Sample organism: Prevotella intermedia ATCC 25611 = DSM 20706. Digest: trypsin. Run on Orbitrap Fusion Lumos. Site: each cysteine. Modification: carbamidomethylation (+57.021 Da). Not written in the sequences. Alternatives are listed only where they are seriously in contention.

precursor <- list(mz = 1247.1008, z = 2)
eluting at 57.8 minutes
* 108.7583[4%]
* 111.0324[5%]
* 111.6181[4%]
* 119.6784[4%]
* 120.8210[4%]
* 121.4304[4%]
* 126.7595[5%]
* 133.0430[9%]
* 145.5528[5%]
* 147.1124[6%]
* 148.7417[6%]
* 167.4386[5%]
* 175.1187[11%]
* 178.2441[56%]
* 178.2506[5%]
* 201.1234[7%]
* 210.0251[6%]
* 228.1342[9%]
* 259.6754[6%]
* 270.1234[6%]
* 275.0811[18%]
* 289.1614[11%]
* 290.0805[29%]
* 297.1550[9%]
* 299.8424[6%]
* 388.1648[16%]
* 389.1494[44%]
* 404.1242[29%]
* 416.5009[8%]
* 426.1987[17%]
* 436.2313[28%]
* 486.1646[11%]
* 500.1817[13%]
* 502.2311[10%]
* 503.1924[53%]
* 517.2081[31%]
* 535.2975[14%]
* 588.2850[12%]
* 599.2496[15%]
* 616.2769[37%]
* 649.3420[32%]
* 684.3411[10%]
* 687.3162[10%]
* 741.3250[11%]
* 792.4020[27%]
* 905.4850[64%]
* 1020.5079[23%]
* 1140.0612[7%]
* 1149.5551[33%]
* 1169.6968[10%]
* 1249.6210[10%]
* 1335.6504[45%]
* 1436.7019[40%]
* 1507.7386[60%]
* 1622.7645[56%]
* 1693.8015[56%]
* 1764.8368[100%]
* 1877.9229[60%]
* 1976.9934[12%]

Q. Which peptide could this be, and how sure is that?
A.
  LNCEVIAADATSVEDLE(me)NVFNR (90%)

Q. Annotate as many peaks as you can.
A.
175.1187	y1 +R
289.1614	y2 +N
436.2313	y3 +F
535.2975	y4 +V
649.3420	y5 +N
792.4020	y6 +E(me)
905.4850	y7 +L
1020.5079	y8 +D
1149.5551	y9 +E
1335.6504	y11 +SV
1436.7019	y12 +T
1507.7386	y13 +A
1622.7645	y14 +D
1693.8015	y15 +A
1764.8368	y16 +A
1877.9229	y17 +I
1976.9934	y18 +V
228.1342	b2 +LN
388.1648	b3 +C
517.2081	b4 +E
616.2769	b5 +V
500.1817	b4-NH3
599.2496	b5-NH3
588.2850	a5
275.0811	internal NC
290.0805	internal CE
389.1494	internal CEV
404.1242	internal NCE
502.2311	internal CEVI
503.1924	internal NCEV
133.0430	Imm-C(cam)

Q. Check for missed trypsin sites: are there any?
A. There are none.

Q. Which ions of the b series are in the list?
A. b2, b3, b4 and b5.